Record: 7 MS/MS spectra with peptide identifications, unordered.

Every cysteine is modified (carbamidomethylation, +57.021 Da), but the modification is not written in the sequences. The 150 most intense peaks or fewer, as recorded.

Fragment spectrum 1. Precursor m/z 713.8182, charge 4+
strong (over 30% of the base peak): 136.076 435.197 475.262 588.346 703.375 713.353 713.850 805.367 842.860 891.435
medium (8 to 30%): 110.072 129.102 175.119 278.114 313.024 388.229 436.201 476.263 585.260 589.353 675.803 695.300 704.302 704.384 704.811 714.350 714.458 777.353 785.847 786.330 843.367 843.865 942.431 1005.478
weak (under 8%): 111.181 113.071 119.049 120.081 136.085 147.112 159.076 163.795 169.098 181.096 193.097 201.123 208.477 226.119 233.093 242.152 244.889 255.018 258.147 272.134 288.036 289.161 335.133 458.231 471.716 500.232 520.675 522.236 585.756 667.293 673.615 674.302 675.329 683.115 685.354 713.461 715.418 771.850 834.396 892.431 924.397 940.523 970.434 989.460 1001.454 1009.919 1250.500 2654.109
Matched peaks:
136.076 → Imm-Y
475.262 → y4
703.375 → y6
588.346 → y5
842.860 → b15(2+)
435.197 → b3
891.435 → y8
805.367 → b7
704.811 → b13(2+)+i
388.229 → y3
843.367 → b15(2+)+i
704.384 → y6+i
175.119 → y1
476.263 → y4+i
704.302 → b13(2+)
1005.478 → y9
785.847 → b14(2+)
843.865 → b15(2+)+2i
585.260 → b11-18(2+)
695.300 → b13-18(2+)
589.353 → y5+i
110.072 → Imm-H
942.431 → b8
278.114 → internal-YN
436.201 → b3+i
675.803 → b12(2+)
892.431 → y8+i
522.236 → b9(2+)
924.397 → b16(2+)
272.134 → y2-17
201.123 → internal-LS
585.756 → b11-18(2+)+i
673.615 → b18(3+)
289.161 → y2
1009.919 → b18(2+)
667.293 → b12-17(2+)
335.133 → internal-GYN
471.716 → b8(2+)
685.354 → y6-18
458.231 → y4-17
159.076 → internal-TG
169.098 → internal-PA
Sequence: YRDPAAMHTGSYGYNYNGMDLSVNR
Conf.: secure
PTMs: none; Theoretical neutral mass: 2851.2442 Da; Bond coverage: 17 of 24; Protein: Homeobox protein Hox-B5 (HOXB5, P09067); Location: 34-58

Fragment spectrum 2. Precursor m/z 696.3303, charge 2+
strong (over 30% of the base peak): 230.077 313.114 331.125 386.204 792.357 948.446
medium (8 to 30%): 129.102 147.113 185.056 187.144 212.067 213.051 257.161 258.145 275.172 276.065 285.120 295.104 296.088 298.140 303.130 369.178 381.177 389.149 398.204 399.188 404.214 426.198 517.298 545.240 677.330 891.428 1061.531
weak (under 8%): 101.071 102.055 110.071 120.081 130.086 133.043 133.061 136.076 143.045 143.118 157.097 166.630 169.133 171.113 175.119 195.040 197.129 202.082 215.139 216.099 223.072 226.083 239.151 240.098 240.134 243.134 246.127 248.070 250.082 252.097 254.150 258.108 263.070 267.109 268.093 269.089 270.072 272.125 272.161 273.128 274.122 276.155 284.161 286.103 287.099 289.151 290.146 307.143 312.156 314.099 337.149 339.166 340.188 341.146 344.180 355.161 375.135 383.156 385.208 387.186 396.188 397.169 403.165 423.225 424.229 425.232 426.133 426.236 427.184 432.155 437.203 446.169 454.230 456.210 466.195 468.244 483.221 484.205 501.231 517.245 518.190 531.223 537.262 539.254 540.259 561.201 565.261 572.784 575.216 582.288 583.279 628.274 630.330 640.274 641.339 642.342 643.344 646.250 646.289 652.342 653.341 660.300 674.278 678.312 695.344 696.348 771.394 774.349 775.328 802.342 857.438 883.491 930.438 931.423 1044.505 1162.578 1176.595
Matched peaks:
948.446 → y8
313.114 → b3-18
230.077 → b2
331.125 → b3
792.357 → y6
386.204 → y3-18
187.144 → internal-TL-28
258.145 → y2-17
1061.531 → y9
677.330 → y5
404.214 → y3
129.102 → y1-18
275.172 → y2
891.428 → y7
147.113 → y1
276.065 → internal-DC
517.298 → y4
303.130 → a3
257.161 → y2-18
212.067 → b2-18
213.051 → b2-17
426.198 → b4-18
389.149 → internal-DCI
215.139 → internal-TL
202.082 → a2
272.125 → internal-GVD
1162.578 → y10
518.190 → internal-DCIE
314.099 → b3-17
130.086 → y1-17
775.328 → y6-17
432.155 → internal-GVDC
143.118 → internal-LG-28
133.043 → Imm-C(cam)
272.161 → internal-TLG
246.127 → internal-CI-28
157.097 → internal-GV
483.221 → b5-18
931.423 → y8-17
197.129 → internal-TL-18
375.135 → internal-VDC
484.205 → b5-17
403.165 → internal-CIE
660.300 → y5-17
583.279 → b6-17
258.108 → internal-EQ
274.122 → internal-CI
501.231 → b5
240.098 → internal-EQ-18
582.288 → b6-18
930.438 → y8-18
273.128 → internal-GVD+i
101.071 → Imm-Q
216.099 → internal-NT
774.349 → y6-18
171.113 → internal-LG
243.134 → internal-IE
385.208 → internal-LGVD
387.186 → y3-17
427.184 → b4-17
531.223 → internal-CIEQ
254.150 → internal-TLG-18
102.055 → Imm-E
248.070 → internal-DC-28
1044.505 → y9-17
572.784 → y10-18(2+)
Sequence: DNTLGVDCIEQK
Conf.: secure
PTMs: only the fixed ones; Theoretical neutral mass: 1390.6398 Da; Bond coverage: 10 of 11; Protein: Nidogen-1 (NID1, P14543); Location: 1236-1247

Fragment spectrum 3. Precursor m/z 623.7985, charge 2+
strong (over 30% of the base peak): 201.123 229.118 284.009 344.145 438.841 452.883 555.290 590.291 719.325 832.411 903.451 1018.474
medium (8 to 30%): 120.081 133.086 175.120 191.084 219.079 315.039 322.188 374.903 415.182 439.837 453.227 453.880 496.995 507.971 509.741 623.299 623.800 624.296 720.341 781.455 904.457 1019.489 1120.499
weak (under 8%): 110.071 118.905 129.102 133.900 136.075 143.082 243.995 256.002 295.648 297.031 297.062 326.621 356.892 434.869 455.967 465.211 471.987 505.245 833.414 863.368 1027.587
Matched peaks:
201.123 → a2
719.325 → y5
590.291 → y4
1018.474 → y8
344.145 → b3
903.451 → y7
832.411 → y6
229.118 → b2
624.296 → precursor(2+)+i
509.741 → y8(2+)
623.800 → precursor(2+)
415.182 → b4
453.227 → y3
175.120 → y1
120.081 → Imm-F
322.188 → y2
904.457 → y7+i
833.414 → y6+i
110.071 → Imm-H
Sequence: DLDALEHMFR
Conf.: secure
PTMs: none; Theoretical neutral mass: 1245.5812 Da; Bond coverage: 8 of 9; Protein: Caspase-14 (CASP14, P31944); Location: 35-44

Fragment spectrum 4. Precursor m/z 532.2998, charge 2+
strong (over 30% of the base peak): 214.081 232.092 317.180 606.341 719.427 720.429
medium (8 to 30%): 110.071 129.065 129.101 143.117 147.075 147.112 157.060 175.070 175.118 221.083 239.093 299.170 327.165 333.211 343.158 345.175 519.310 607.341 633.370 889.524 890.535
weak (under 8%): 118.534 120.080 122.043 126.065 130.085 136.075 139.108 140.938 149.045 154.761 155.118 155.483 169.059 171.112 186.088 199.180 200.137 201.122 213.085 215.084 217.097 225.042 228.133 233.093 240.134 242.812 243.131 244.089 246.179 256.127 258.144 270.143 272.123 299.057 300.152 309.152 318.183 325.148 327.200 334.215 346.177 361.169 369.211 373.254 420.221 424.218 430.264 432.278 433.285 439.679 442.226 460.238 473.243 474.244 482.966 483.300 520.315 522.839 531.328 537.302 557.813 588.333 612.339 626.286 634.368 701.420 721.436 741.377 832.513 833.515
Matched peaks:
606.341 → y6
719.427 → y7
214.081 → b3-18
317.180 → a4
720.429 → y7+i
232.092 → b3
889.524 → y9
333.211 → y3
607.341 → y6+i
175.070 → b2
147.075 → a2
519.310 → y5
345.175 → b4
157.060 → b2-18
147.112 → y1
143.117 → internal-GL-28
129.101 → y1-18
890.535 → y9+i
327.165 → b4-18
246.179 → y2
258.144 → internal-SGL
832.513 → y8
432.278 → y4
130.085 → y1-17
721.436 → y7+2i
346.177 → b4+i
201.122 → internal-IS
171.112 → internal-GL
701.420 → y7-18
318.183 → a4+i
361.169 → internal-SSVS
588.333 → y6-18
334.215 → y3+i
833.515 → y8+i
215.084 → b3-18+i
520.315 → y5+i
240.134 → internal-SGL-18
433.285 → y4+i
233.093 → b3+i
Sequence: SSGLISSVSVK
Conf.: secure
PTMs: none; Theoretical neutral mass: 1062.5921 Da; Bond coverage: 9 of 10; Protein: P2X purinoceptor 1 (P2RX1, P51575); Location: 58-68

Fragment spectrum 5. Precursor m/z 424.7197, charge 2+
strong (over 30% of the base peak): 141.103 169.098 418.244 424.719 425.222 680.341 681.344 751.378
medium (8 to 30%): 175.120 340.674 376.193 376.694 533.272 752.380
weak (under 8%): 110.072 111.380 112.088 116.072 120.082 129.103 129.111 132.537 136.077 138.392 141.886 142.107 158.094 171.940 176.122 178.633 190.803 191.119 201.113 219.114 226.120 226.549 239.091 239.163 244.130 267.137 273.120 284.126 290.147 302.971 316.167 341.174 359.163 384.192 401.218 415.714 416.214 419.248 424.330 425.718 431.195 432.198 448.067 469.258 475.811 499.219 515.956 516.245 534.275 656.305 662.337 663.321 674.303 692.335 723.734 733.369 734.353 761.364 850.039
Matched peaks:
680.341 → y5
751.378 → y6
424.719 → precursor(2+)
141.103 → a2
169.098 → b2
425.222 → precursor(2+)+i
418.244 → y3
681.344 → y5+i
533.272 → y4
175.120 → y1
752.380 → y6+i
376.193 → y6(2+)
340.674 → y5(2+)
376.694 → y6(2+)+i
120.082 → Imm-F
534.275 → y4+i
431.195 → b4
419.248 → y3+i
663.321 → y5-17
290.147 → y2
734.353 → y6-17
191.119 → internal-AF-28
341.174 → y5(2+)+i
316.167 → b3
656.305 → b6-18
516.245 → y4-17
415.714 → precursor-18(2+)
244.130 → internal-DK
142.107 → a2+i
733.369 → y6-18
401.218 → y3-17
158.094 → y1-17
432.198 → b4+i
219.114 → internal-AF
112.088 → Imm-R-17
176.122 → y1+i
416.214 → precursor-18(2+)+i
273.120 → y2-17
267.137 → y4(2+)
Sequence: PAFDKDR
Conf.: secure
PTMs: none; Theoretical neutral mass: 847.4188 Da; Bond coverage: 6 of 6; Protein: Mitochondrial import inner membrane translocase subunit TIM44 (TIMM44, O43615); Location: 308-314

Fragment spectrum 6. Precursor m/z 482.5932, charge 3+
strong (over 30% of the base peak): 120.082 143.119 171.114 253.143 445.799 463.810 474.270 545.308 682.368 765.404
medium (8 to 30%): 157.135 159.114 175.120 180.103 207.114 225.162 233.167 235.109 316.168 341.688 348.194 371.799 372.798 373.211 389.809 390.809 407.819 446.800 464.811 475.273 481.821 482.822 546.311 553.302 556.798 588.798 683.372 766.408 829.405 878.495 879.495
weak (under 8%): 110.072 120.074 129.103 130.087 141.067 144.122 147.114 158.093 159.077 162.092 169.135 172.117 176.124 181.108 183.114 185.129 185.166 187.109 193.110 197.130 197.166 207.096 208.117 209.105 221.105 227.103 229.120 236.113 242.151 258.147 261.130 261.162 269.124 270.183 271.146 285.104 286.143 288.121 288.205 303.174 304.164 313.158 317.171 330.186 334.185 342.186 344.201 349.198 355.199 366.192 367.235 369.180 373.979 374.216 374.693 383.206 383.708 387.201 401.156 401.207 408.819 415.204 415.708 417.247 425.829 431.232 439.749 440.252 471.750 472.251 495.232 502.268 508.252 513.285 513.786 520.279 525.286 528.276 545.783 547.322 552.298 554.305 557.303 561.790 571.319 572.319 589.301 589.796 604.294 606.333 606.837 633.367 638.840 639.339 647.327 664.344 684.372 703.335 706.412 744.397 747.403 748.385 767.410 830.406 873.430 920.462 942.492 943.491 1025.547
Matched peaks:
143.119 → a2
682.368 → y6
545.308 → y5
765.404 → y7-64
474.270 → y4
171.114 → b2
120.082 → Imm-F
207.114 → internal-SF-28
175.120 → y1
235.109 → internal-SF
683.372 → y6+i
766.408 → y7-64+i
878.495 → y8-64
341.688 → y6(2+)
829.405 → y7
546.311 → y5+i
348.194 → internal-SFL
556.798 → y10-64(2+)
475.273 → y4+i
588.798 → y10(2+)
233.167 → internal-FL-28
879.495 → y8-64+i
159.114 → internal-VS-28
557.303 → y10-64(2+)+i
589.301 → y10(2+)+i
383.206 → y7-64(2+)
471.750 → y8(2+)
830.406 → y7+i
187.109 → internal-VS
439.749 → y8-64(2+)
304.164 → y2
110.072 → Imm-H
270.183 → b3
415.204 → y7(2+)
942.492 → y8
144.122 → a2+i
261.162 → internal-FL
209.105 → internal-HA
684.372 → y6+2i
472.251 → y8(2+)+i
383.708 → y7-64(2+)+i
342.186 → y6(2+)+i
943.491 → y8+i
285.104 → internal-M(+15.99)H
767.410 → y7-64+2i
172.117 → b2+i
208.117 → internal-SF-28+i
242.151 → internal-AGL
158.093 → y1-17
415.708 → y7(2+)+i
495.232 → internal-SFLM(+15.99)
528.276 → y5-17
417.247 → y3
330.186 → internal-SFL-18
440.252 → y8-64(2+)+i
236.113 → internal-SF+i
261.130 → internal-LM(+15.99)
349.198 → internal-SFL+i
176.124 → y1+i
181.108 → internal-HA-28
Sequence: GLVSFLM(+15.99)HAGLER
Conf.: secure
PTMs: oxidation on M7; Theoretical neutral mass: 1444.7497 Da; Bond coverage: 10 of 12; Protein: Zinc transporter ZIP9 (SLC39A9, Q9NUM3); Location: 192-204

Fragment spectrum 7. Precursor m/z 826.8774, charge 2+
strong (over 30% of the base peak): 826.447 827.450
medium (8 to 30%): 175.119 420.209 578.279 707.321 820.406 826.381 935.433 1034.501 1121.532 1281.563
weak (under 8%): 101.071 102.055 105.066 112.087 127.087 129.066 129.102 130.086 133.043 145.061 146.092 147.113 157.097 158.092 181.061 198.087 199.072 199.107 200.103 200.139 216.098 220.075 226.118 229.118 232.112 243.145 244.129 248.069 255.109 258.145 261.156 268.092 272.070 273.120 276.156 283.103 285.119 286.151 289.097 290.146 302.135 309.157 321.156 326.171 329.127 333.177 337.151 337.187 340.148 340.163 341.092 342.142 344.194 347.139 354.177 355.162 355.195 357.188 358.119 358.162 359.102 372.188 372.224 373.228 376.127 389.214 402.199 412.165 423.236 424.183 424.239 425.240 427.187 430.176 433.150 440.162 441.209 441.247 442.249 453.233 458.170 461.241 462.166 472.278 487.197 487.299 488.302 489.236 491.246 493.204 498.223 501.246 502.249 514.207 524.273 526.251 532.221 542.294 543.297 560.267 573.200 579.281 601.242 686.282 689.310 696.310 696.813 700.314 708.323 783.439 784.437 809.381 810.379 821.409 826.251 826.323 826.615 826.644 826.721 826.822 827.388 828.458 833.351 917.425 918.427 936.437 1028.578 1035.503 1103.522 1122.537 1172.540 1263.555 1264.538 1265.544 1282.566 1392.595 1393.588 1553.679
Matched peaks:
935.433 → y9
1121.532 → y11
578.279 → y6
1281.563 → y12
707.321 → y7
420.209 → y4
1034.501 → y10
820.406 → y8
157.097 → b2
216.098 → internal-SQ
101.071 → Imm-Q
1122.537 → y11+i
333.177 → y3
936.437 → y9+i
491.246 → y5
1282.566 → y12+i
354.177 → b4-18
696.310 → y13-18(2+)
129.102 → a2
1035.503 → y10+i
147.113 → y1
255.109 → internal-GSQ-18
244.129 → b3
198.087 → internal-SQ-18
372.188 → b4
821.409 → y8+i
226.118 → b3-18
462.166 → internal-CSVD
133.043 → Imm-C(cam)
273.120 → internal-GSQ
1103.522 → y11-18
340.148 → internal-DLE-18
1264.538 → y12-17
689.310 → y7-18
130.086 → y1-17
329.127 → internal-CSV-18
289.097 → internal-QC
579.281 → y6+i
917.425 → y9-18
1263.555 → y12-18
145.061 → internal-GS
1392.595 → y13-17
708.323 → y7+i
376.127 → internal-SQC
302.135 → internal-SVD
601.242 → b6-18
344.194 → a4
347.139 → internal-CSV
248.069 → internal-CS
276.156 → y2
696.813 → y13-18(2+)+i
229.118 → internal-DL
358.162 → internal-DLE
433.150 → internal-GSQC
355.162 → b4-17
402.199 → y4-18
358.119 → internal-SQC-18
514.207 → b5-18
560.267 → y6-18
1393.588 → y13-17+i
258.145 → y2-18
700.314 → b7-18
1265.544 → y12-17+i
220.075 → internal-CS-28
918.427 → y9-18+i
833.351 → b8
532.221 → b5
1553.679 → y15
102.055 → Imm-E
Sequence: VGSQCSVDLESASGEK
Conf.: secure
PTMs: only the fixed ones; Theoretical neutral mass: 1651.7359 Da; Bond coverage: 15 of 15; Protein: Tenascin (TNC, P24821); Location: 60-75

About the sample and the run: Organism(s): Homo sapiens. Which fragmentation method? HCD.